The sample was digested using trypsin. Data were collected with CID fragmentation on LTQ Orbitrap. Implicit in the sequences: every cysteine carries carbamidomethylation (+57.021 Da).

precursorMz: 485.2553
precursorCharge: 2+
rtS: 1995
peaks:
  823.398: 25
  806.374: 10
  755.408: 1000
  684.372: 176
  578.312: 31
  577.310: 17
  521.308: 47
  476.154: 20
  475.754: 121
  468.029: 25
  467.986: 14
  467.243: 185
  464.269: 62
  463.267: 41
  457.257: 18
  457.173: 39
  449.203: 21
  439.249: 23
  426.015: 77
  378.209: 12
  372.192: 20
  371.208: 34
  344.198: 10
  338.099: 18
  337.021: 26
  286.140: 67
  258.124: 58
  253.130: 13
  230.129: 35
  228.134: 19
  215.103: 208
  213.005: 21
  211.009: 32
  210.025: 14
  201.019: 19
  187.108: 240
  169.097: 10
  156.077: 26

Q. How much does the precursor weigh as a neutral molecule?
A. The expression (m/z − 1.00728) × 2 evaluates to 968.496 Da.

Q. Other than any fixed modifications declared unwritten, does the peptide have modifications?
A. None.

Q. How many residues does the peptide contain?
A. A total of 8 residues.

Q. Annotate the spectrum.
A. 521.31: y4, 684.37: y5 +Y, 755.41: y6 +A, 378.21: y6 2+, 215.10: b2 +DV, 286.14: b3 +A, 449.20: b4 +Y, 823.40: b7 +NFL, 806.37: b7-NH3, 187.11: a2

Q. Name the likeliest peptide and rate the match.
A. {"DVAYNFLK": "95%"}